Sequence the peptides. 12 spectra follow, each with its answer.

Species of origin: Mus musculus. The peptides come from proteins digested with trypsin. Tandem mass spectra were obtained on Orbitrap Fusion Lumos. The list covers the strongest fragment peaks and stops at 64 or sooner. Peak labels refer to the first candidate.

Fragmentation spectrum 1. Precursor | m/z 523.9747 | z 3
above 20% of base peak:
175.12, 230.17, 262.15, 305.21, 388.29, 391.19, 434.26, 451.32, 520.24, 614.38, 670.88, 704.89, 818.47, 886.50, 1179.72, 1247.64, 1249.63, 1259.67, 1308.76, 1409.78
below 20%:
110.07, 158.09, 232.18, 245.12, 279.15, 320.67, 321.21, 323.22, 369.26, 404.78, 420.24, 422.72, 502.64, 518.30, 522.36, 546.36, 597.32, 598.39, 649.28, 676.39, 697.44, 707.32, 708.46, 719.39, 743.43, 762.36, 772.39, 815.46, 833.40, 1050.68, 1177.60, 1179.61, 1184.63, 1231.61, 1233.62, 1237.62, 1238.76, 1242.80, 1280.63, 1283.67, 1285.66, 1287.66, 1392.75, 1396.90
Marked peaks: 262.15 y2 | 175.12 y1 | 305.21 whole tag | 1308.76 b6 | 1179.72 b5 | 520.24 y4 | 391.19 y3 | 833.40 y7 | 404.78 b2++ | 245.12 y2-NH3 | 1050.68 b4 | 762.36 y6 | 649.28 y5 | 158.09 y1-NH3 | 518.30 p-NH3+++ | 369.26 b1++
Candidate peptides:
- [TMTpro]-K[TMTpro]ALEEESR 0.99
Backbone bonds with an ion: 7 of 7; Residues whose order the peaks leave open: none

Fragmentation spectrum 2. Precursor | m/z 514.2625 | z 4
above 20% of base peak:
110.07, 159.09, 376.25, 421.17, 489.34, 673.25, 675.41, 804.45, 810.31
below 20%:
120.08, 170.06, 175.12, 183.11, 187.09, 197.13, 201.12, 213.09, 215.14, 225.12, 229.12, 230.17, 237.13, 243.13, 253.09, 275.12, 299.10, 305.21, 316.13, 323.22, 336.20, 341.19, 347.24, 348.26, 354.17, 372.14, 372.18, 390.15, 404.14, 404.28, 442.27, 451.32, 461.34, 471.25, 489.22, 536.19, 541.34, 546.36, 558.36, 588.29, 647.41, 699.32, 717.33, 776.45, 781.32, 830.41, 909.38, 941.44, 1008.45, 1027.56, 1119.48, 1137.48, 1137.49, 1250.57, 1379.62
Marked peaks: 421.17 y3 | 489.34 b2 | 376.25 b1 | 159.09 imm(W) | 810.31 y6 | 673.25 y5 | 110.07 imm(H) | 675.41 b3 | 804.45 b4 | 243.13 internal EI | 909.38 y7 | 175.12 y1 | 215.14 internal EI-CO | 305.21 whole tag | 348.26 a1 | 1008.45 y8 | 390.15 internal HHD | 536.19 y4 | 647.41 a3 | 461.34 a2 | 1250.57 y10 | 253.09 internal HD | 372.18 internal EIE | 237.13 internal VH | 201.12 internal EV-CO | 213.09 internal DP | 354.17 internal EIE-H2O | 489.22 internal VHHD | 1119.48 y9-H2O | 404.14 y3-NH3 | 471.25 internal EIEV | 225.12 internal EI-H2O | 1137.49 y9 | 229.12 internal EV | 275.12 internal HH | 316.13 internal WE | 1379.62 y11 | 336.20 internal VVH
Candidate peptides:
- [+304.2071]-ALWEIEVVHHDPC[+45.9877]R 0.90

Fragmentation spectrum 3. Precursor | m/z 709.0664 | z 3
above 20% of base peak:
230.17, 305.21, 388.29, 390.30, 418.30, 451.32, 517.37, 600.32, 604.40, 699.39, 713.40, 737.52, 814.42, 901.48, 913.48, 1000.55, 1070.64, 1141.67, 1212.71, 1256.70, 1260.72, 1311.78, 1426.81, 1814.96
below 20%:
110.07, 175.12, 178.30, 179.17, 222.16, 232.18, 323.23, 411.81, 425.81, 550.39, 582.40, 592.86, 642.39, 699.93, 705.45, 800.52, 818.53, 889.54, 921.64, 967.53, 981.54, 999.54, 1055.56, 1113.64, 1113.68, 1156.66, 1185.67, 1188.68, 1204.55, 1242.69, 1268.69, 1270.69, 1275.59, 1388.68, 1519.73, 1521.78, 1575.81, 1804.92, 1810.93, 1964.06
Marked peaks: 451.32 y1 | 1212.71 b6 | 1426.81 b8 | 1141.67 b5 | 305.21 whole tag | 814.42 y4 | 699.39 y3 | 1070.64 b4 | 737.52 b1 | 1311.78 b7 | 913.48 y5 | 1575.81 b9 | 921.64 b3 | 550.39 y2 | 1055.56 y7 | 1113.68 a5 | 425.81 b2++ | 1204.55 y8 | 1275.59 y9 | 1388.68 y10
Candidate peptides:
- [+304.2071]-K[+304.2071]IAC[+45.9877]AAVDC[+45.9877]VK[+304.2071] 0.90

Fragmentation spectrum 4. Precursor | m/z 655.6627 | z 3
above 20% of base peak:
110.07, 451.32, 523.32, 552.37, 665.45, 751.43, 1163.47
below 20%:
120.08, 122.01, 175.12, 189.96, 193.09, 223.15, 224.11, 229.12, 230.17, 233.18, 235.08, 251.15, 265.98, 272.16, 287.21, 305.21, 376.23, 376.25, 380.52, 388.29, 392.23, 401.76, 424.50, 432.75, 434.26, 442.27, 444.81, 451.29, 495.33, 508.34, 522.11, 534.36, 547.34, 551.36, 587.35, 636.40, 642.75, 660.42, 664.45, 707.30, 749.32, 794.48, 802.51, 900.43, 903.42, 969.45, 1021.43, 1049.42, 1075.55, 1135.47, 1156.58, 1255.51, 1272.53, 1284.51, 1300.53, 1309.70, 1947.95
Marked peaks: 552.37 y2 | 110.07 imm(H) | 1163.47 b7 | 751.43 b4 | 665.45 y3 | 451.32 y1 | 523.32 b2 | 1300.53 b8 | 1049.42 b6 | 636.40 b3 | 376.25 b1 | 900.43 b5 | 1135.47 a7 | 1272.53 a8 | 305.21 whole tag | 802.51 y4 | 120.08 imm(F) | 223.15 internal HI-CO | 401.76 y4++ | 251.15 internal HI | 1021.43 a6 | 534.36 y2-H2O | 229.12 internal ID | 495.33 a2 | 749.32 b10-NH3++ | 707.30 b9++
Candidate peptides:
- [+304.2071]-AFIDC[+45.9877]C[+45.9877]NHITK[+304.2071] 0.90

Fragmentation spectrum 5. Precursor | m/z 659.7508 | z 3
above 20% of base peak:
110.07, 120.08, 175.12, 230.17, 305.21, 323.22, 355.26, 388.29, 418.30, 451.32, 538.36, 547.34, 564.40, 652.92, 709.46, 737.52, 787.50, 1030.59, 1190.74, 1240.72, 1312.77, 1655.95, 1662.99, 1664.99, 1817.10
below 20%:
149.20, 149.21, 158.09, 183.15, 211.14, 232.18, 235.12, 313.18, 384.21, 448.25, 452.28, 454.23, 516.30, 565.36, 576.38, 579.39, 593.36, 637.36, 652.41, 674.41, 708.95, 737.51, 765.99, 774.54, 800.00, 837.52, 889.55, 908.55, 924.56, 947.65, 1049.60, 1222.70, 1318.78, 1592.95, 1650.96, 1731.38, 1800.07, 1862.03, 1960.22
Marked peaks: 737.52 b1 | 1240.72 y11 | 787.50 y7 | 175.12 y1 | 305.21 whole tag | 1190.74 b5 | 538.36 b4++ | 1030.59 y9 | 947.65 b3 | 708.95 b7++ | 652.41 b6++ | 674.41 y6 | 158.09 y1-NH3 | 454.23 internal PIQD | 1222.70 y11-H2O | 800.00 b9-H2O++ | 448.25 y4
Candidate peptides:
- [TMTpro]-K[TMTpro]PIQDLLLSSVR 0.99
Backbone bonds with an ion: 8 of 11; Residues whose order the peaks leave open: P2-I3, S9-V11

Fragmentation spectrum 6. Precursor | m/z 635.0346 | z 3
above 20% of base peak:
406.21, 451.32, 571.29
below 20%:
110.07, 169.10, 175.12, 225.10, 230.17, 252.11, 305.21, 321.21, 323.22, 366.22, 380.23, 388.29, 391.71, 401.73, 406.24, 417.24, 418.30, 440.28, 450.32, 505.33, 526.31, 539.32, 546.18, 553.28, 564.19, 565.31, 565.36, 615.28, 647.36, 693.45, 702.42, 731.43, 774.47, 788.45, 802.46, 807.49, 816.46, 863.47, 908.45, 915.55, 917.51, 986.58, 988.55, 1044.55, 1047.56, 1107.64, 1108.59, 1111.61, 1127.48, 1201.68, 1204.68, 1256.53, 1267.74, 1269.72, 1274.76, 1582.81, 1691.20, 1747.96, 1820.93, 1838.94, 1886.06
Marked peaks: 451.32 y1 | 802.46 b5 | 565.36 y2 | 110.07 imm(H) | 305.21 whole tag | 702.42 y3 | 418.30 b1 | 816.46 y4 | 915.55 b6 | 774.47 a5 | 917.51 y5 | 988.55 y6 | 986.58 b7 | 1269.72 y9 | 1201.68 b9 | 505.33 b2 | 731.43 b4
Candidate peptides:
- [TMTpro]-LSEPAIATNHNK[TMTpro] 0.99
Backbone bonds with an ion: 11 of 11; Residues whose order the peaks leave open: none

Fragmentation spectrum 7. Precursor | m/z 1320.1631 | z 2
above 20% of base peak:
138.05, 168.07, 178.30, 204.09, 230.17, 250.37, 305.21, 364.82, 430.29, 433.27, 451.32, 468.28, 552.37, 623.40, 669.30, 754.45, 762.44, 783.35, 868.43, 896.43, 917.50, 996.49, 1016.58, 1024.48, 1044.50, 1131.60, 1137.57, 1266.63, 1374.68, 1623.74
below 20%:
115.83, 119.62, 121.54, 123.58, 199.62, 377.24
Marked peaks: 623.40 y3 | 552.37 y2 | 1024.48 b7 | 451.32 y1 | 433.27 b1 | 783.35 b5 | 917.50 y5 | 754.45 y4 | 1137.57 b8 | 305.21 whole tag | 1016.58 y6 | 896.43 b6 | 868.43 a6 | 669.30 b3 | 1623.74 b12 | 996.49 a7 | 1131.60 y7 | 1374.68 y9
Candidate peptides:
- [+304.2071]-QSC[+45.9877]GGLQLQNEDVYMATK[+304.2071] 0.90

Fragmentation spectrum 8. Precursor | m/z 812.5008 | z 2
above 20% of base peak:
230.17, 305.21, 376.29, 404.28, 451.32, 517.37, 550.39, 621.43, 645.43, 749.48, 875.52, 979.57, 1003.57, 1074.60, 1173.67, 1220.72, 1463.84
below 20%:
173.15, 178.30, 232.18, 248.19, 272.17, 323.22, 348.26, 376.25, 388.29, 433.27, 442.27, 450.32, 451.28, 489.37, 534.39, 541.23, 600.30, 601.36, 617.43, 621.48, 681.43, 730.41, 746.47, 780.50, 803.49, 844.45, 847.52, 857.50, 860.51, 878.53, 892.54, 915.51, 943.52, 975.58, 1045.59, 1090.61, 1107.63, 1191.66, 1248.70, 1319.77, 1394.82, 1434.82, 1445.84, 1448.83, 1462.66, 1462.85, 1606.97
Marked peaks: 404.28 b1 | 451.32 y1 | 305.21 whole tag | 517.37 b2 | 376.29 a1 | 1074.60 b7 | 645.43 b3 | 550.39 y2 | 1003.57 b6 | 875.52 b5 | 621.43 y3 | 1220.72 y8 | 1173.67 b8 | 749.48 y4 | 979.57 y6 | 746.47 b4 | 878.53 y5 | 1107.63 y7 | 975.58 a6 | 617.43 a3 | 1090.61 y7-NH3 | 860.51 y5-H2O | 857.50 b5-H2O | 847.52 a5 | 489.37 a2
Candidate peptides:
- [TMTpro]-VLQTEQAVK[TMTpro] 0.99
Backbone bonds with an ion: 8 of 8; Residues whose order the peaks leave open: none

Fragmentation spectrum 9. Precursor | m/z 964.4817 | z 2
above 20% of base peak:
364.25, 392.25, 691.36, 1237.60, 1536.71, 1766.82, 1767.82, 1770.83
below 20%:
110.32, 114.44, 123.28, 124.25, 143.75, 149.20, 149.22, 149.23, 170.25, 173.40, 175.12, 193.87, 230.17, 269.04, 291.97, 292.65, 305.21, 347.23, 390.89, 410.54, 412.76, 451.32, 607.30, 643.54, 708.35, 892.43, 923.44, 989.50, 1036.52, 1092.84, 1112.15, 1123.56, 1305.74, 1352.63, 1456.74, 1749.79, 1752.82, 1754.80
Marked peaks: 1237.60 y11 | 1536.71 y14 | 392.25 b1 | 364.25 a1 | 691.36 b4 | 175.12 y1 | 607.30 y5 | 305.21 whole tag | 923.44 y8 | 1123.56 y10 | 708.35 y6 | 1352.63 y12 | 1036.52 y9 | 892.43 b6
Candidate peptides:
- [+304.2071]-SPSDNSLNTTGIIC[+45.9877]R 0.90

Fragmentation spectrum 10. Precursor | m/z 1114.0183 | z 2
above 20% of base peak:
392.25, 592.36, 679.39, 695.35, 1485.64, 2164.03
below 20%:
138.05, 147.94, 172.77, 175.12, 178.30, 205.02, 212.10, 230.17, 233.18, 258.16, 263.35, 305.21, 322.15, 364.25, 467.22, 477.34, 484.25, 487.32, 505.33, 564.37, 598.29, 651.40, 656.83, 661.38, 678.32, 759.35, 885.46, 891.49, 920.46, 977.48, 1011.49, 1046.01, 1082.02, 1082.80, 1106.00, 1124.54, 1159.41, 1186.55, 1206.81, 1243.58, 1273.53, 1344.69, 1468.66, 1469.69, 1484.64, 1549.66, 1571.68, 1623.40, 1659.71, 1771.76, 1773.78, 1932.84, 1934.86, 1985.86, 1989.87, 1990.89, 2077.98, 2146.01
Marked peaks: 392.25 b1 | 679.39 b4 | 592.36 b3 | 695.35 y7-CH4SO | 505.33 b2 | 1484.64 y14-CH4SO | 977.48 y10-CH4SO | 651.40 a4 | 661.38 b4-H2O | 258.16 y2-CH4SO | 920.46 y9-CH4SO | 477.34 a2 | 305.21 whole tag | 1243.58 b9 | 175.12 y1 | 1571.68 y15-CH4SO | 364.25 a1 | 1124.54 y11-CH4SO | 564.37 a3 | 322.15 y2 | 1186.55 b8 | 484.25 y4-CH4SO | 1082.02 p-CH4SO++ | 487.32 b2-H2O | 598.29 y6-CH4SO | 759.35 y7 | 212.10 internal PGG
Candidate peptides:
- [+304.2071]-SLSSPNC[+45.9877]FGPQPGGPEM[+15.9949]R 0.90

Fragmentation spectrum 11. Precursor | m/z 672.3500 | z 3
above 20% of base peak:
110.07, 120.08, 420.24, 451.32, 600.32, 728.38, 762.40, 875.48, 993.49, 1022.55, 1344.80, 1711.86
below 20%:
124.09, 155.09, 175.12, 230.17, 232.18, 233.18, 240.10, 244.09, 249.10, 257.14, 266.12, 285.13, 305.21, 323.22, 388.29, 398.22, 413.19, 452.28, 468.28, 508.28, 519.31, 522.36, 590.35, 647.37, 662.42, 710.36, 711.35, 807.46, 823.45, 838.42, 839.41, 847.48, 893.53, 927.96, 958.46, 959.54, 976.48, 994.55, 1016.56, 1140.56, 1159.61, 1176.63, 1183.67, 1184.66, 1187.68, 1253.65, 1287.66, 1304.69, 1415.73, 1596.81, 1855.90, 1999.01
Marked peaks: 762.40 b5 | 110.07 imm(H) | 875.48 b6 | 1022.55 b7 | 451.32 y1 | 600.32 y2 | 728.38 y3 | 993.49 y5 | 120.08 imm(F) | 420.24 b1 | 519.31 b2 | 839.41 y4-NH3 | 305.21 whole tag | 590.35 b3 | 266.12 internal HQ | 711.35 y3-NH3 | 1159.61 b8 | 838.42 y4-H2O | 285.13 internal FH | 1287.66 b9 | 647.37 b4 | 847.48 a6 | 1140.56 y6 | 257.14 internal FH-CO | 710.36 y3-H2O | 994.55 a7 | 413.19 internal FHQ | 244.09 internal AGD | 398.22 internal IFH | 1415.73 b10 | 1253.65 y7 | 976.48 y5-NH3
Candidate peptides:
- [+304.2071]-DVAGDIFHQQC[+45.9877]K[+304.2071] 0.90

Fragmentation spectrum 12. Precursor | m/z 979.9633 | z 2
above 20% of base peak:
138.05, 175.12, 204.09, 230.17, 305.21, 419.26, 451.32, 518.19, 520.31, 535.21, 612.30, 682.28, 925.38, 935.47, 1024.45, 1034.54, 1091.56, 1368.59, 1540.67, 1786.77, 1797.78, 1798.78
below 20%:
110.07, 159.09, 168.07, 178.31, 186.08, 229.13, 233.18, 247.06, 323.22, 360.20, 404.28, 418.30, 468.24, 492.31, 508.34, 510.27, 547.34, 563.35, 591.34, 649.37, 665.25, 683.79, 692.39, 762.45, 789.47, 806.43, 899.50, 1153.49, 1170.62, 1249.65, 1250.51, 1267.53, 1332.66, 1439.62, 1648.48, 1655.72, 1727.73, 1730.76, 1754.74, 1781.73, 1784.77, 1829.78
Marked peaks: 518.19 y4-NH3 | 535.21 y4 | 1024.45 y8 | 682.28 y5 | 935.47 b6 | 1091.56 b8 | 925.38 y7 | 1368.59 y11 | 419.26 b1 | 1034.54 b7 | 305.21 whole tag | 175.12 y1 | 1540.67 y13 | 520.31 b2 | 806.43 b5 | 591.34 b3 | 1267.53 y10 | 492.31 a2 | 665.25 y5-NH3 | 1153.49 y9 | 1439.62 y12 | 159.09 imm(W) | 692.39 b4 | 247.06 internal PC[+45.9877] | 563.35 a3 | 1250.51 y10-NH3
Candidate peptides:
- [+304.2071]-NTATNEVGWFPC[+45.9877]NR 0.90